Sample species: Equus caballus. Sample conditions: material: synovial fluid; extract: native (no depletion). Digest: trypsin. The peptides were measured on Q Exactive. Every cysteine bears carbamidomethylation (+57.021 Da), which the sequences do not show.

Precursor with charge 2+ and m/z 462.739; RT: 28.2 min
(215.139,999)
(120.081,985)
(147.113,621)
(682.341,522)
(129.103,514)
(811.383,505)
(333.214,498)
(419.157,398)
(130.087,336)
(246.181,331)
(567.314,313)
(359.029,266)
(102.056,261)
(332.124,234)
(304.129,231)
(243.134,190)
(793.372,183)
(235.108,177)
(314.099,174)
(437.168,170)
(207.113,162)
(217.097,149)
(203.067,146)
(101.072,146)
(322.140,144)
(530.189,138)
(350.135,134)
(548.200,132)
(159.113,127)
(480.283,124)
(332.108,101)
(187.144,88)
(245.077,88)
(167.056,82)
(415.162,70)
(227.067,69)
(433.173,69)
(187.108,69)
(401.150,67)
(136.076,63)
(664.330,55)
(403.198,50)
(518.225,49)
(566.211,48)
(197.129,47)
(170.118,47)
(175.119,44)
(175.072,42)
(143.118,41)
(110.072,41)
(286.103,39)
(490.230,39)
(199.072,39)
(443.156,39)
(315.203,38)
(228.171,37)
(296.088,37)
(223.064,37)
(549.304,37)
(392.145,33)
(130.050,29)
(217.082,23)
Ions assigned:
215.14 → a2
120.08 → Imm-F
147.11 → y1
682.34 → y6
129.10 → y1-H2O
811.38 → y7
333.21 → y3
130.09 → y1-NH3
246.18 → y2
567.31 → y5
102.06 → Imm-E
332.12 → int(DSF-H2O)
304.13 → int(SFS-H2O)
243.13 → b2
793.37 → y7-H2O
235.11 → int(SF)
314.10 → int(EDS-H2O)
437.17 → int(DSFS)
207.11 → int(SF-CO)
217.10 → int(SF-H2O)
203.07 → int(DS)
322.14 → int(SFS)
350.14 → int(DSF)
159.11 → int(SV-CO)
480.28 → y4
332.11 → int(EDS)
245.08 → int(ED)
227.07 → int(ED-H2O)
187.11 → int(SV)
664.33 → y6-H2O
175.07 → int(DS-CO)
315.20 → y3-H2O
228.17 → y2-H2O
549.30 → y5-H2O
217.08 → int(ED-CO)
ID: IEDSFSVK (near certain)
Mods: none
Calculated monoisotopic mass: 923.4600 Da
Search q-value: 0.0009
Measured neutral mass: 923.463 Da
Residues whose order the peaks leave open: none